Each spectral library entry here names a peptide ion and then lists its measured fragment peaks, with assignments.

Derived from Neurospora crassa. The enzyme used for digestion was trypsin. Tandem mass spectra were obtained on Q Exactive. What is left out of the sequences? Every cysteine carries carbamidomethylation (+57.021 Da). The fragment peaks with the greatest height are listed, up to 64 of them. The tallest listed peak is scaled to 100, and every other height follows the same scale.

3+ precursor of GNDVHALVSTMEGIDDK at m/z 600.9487
101.072 : 18%
102.055 : 16% E immonium
104.053 : 53% M immonium
110.072 : 100% H immonium
116.071 : 23%
120.081 : 64%
129.102 : 95% y1-H2O
130.086 : 53% y1-NH3
136.076 : 33%
143.081 : 15%
143.118 : 19%
147.113 : 83% y1
157.097 : 22%
159.092 : 30%
159.113 : 26% internal VS-CO
169.097 : 16% internal VS-H2O
169.133 : 28%
171.092 : 15%
173.074 : 30%
173.128 : 65%
175.119 : 35%
187.108 : 15% internal VS
187.144 : 24%
197.128 : 21%
199.180 : 64%
201.123 : 18%
205.101 : 15% internal TM-CO
209.103 : 17% internal HA
215.138 : 17%
223.155 : 38%
226.118 : 26%
227.175 : 15%
233.095 : 16% internal TM
237.135 : 18% internal VH
244.129 : 16% y2-H2O
249.123 : 19%
254.150 : 15%
262.139 : 100% y2
277.119 : 21%
280.164 : 17%
307.053 : 15%
326.134 : 14%
331.665 : 14%
340.178 : 19%
377.166 : 52% y3
523.227 : 15% b5
533.307 : 16%
538.314 : 17%
547.273 : 71% y5
594.261 : 50% b6
623.322 : 37%
658.305 : 32% y6-H2O
676.314 : 50% y6
679.352 : 14% a7
707.344 : 52% b7
725.378 : 15%
775.401 : 15%
806.421 : 33% b8
807.346 : 23% y7
822.458 : 19%
825.448 : 17%
875.423 : 14% b9-H2O
1036.578 : 17%
1041.514 : 16%
Probability correct: 0.90

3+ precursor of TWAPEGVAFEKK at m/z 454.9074
101.071 : 14%
102.055 : 10% E immonium
110.072 : 83%
120.081 : 42% F immonium
129.066 : 41%
129.102 : 100% y1-H2O
130.065 : 40%
130.086 : 22% y1-NH3
132.081 : 36%
136.076 : 43%
141.102 : 19%
143.118 : 7%
147.113 : 31% y1
158.094 : 8%
159.092 : 67% W immonium
169.097 : 20%
170.060 : 8%
171.077 : 9%
171.092 : 12%
175.119 : 30%
183.149 : 15%
185.165 : 8%
187.087 : 38%
191.118 : 12%
199.087 : 8%
199.108 : 32%
219.113 : 13%
226.119 : 8%
227.102 : 34%
228.134 : 10% internal GVA
230.129 : 7%
235.118 : 11%
240.133 : 31%
249.160 : 14%
257.197 : 9% y2-H2O
258.145 : 9%
260.139 : 68% a2
275.208 : 38% y2
284.123 : 28% internal PEG
288.134 : 32% b2
288.202 : 22%
322.151 : 7%
345.225 : 8%
348.155 : 7% internal AFE
355.198 : 15%
359.171 : 7% b3
383.193 : 10% internal PEGV
386.239 : 12% y3-H2O
404.248 : 9% y3
424.207 : 7%
426.234 : 10%
446.271 : 19%
502.774 : 27% y9 2+
551.317 : 20% y4
590.813 : 7%
622.357 : 39% y5
632.349 : 27%
743.385 : 9%
760.407 : 26%
778.447 : 32% y7
779.438 : 11%
859.474 : 12%
907.487 : 22% y8
908.476 : 10%
Probability correct: 0.99

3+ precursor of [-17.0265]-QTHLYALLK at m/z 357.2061
101.071 : 5% Q immonium
101.108 : 4% K immonium
110.072 : 49% H immonium
119.049 : 6%
120.081 : 20%
129.102 : 68% y1-H2O
130.086 : 44% y1-NH3
136.076 : 100% Y immonium
142.087 : 5%
143.118 : 5%
147.113 : 54% y1
156.077 : 20%
157.133 : 12% internal AL-CO
161.087 : 9%
167.118 : 5%
170.060 : 5%
175.119 : 14%
185.128 : 16% internal AL
187.144 : 29% y3 2+
194.093 : 6%
197.165 : 10%
198.168 : 12%
199.181 : 14%
207.113 : 5% internal YA-CO
212.103 : 9%
215.139 : 10%
223.155 : 6% internal HL-CO
235.108 : 11% internal YA
242.186 : 6% y2-H2O
244.165 : 19%
247.107 : 8%
249.160 : 6%
251.150 : 10% internal HL
256.153 : 5%
260.197 : 30% y2
269.160 : 9%
279.162 : 9%
288.201 : 6%
299.160 : 9%
299.653 : 7%
306.116 : 4%
313.157 : 5%
321.236 : 5%
322.151 : 9% a3
328.278 : 8%
331.151 : 18%
332.130 : 6%
338.263 : 16%
340.198 : 35%
348.191 : 7% internal LYA
348.676 : 5%
349.160 : 19%
350.145 : 52% b3
373.281 : 10% y3
435.235 : 19% a4
437.252 : 6%
444.317 : 10% y4
462.246 : 13%
463.230 : 27% b4
497.273 : 5%
501.240 : 5%
625.310 : 7%
626.295 : 10% b5
696.342 : 9%
Probability correct: 0.99

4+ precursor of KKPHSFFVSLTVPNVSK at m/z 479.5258
101.071 : 35%
110.072 : 63% H immonium
120.081 : 61% F immonium
129.102 : 90% b2 2+
130.086 : 17% y1-NH3
136.076 : 34%
143.082 : 31%
143.118 : 62%
147.113 : 34% y1
159.092 : 13%
167.081 : 25%
171.113 : 40%
173.128 : 53%
175.119 : 33%
183.149 : 14%
185.165 : 11%
187.144 : 29%
191.084 : 20%
197.165 : 9%
199.181 : 15%
201.124 : 31%
205.097 : 12%
207.111 : 20%
211.144 : 11%
212.103 : 69%
215.139 : 11%
222.124 : 9%
227.175 : 10%
234.144 : 19% y2
235.118 : 20%
257.161 : 11%
258.144 : 21%
272.658 : 23% y5 2+
275.172 : 10%
279.170 : 15%
302.218 : 18%
311.172 : 34% internal VPN
332.194 : 16%
333.157 : 15%
333.217 : 16% y3
373.217 : 11%
385.256 : 15%
389.252 : 9%
436.741 : 9% b7 2+
447.254 : 15% y4
472.278 : 12%
482.308 : 33%
486.276 : 12% b8 2+
521.291 : 9% y14 3+
522.301 : 10% y10 2+
529.794 : 21% b9 2+
535.290 : 17%
543.360 : 10%
544.308 : 91% y5
589.367 : 30%
676.398 : 100%
724.377 : 12%
727.398 : 21% y7-NH3
742.389 : 48%
745.425 : 17%
748.394 : 19%
789.481 : 91%
859.483 : 12%
860.475 : 11%
Probability correct: 0.99

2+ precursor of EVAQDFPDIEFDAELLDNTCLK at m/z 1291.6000
101.071 : 13% Q immonium
120.081 : 23% F immonium
147.113 : 8% y1
171.112 : 7%
183.113 : 12%
200.103 : 59%
201.123 : 41% a2
211.108 : 7% b2-H2O
213.087 : 35%
227.066 : 7%
229.118 : 34% b2
235.108 : 15%
244.093 : 44%
254.150 : 10%
260.197 : 7% y2
263.103 : 18%
277.118 : 15%
282.145 : 25% b3-H2O
298.103 : 45%
298.176 : 9%
299.171 : 17% internal VAQ
300.153 : 14% b3
303.170 : 11%
315.130 : 100% internal AQD
326.171 : 22% internal PDI
331.165 : 10%
360.154 : 8% internal DFP
374.136 : 9% internal EFD-H2O
376.185 : 8%
391.159 : 12% internal QDF
392.145 : 35% internal EFD
410.203 : 12% b4-H2O
420.228 : 22% y3
428.213 : 7% b4
434.202 : 9%
445.168 : 13%
455.215 : 24% internal PDIE
462.199 : 7% internal AQDF
463.183 : 7% internal EFDA
491.214 : 12%
503.176 : 10%
521.272 : 13% y4
525.229 : 34% b5-H2O
543.241 : 12% b5
562.247 : 11%
591.236 : 8%
602.279 : 15% internal PDIEF
635.317 : 35% y5
645.286 : 10%
690.310 : 7% b6
717.304 : 10% internal PDIEFD
750.343 : 41% y6
863.430 : 31% y7
917.378 : 9%
976.515 : 20% y8
977.506 : 8%
1105.542 : 10% y9
1176.591 : 16% y10
1177.574 : 10%
1438.684 : 15% y12
1439.669 : 10%
1567.696 : 9%
1892.846 : 7%
1893.858 : 10%
Probability correct: 0.99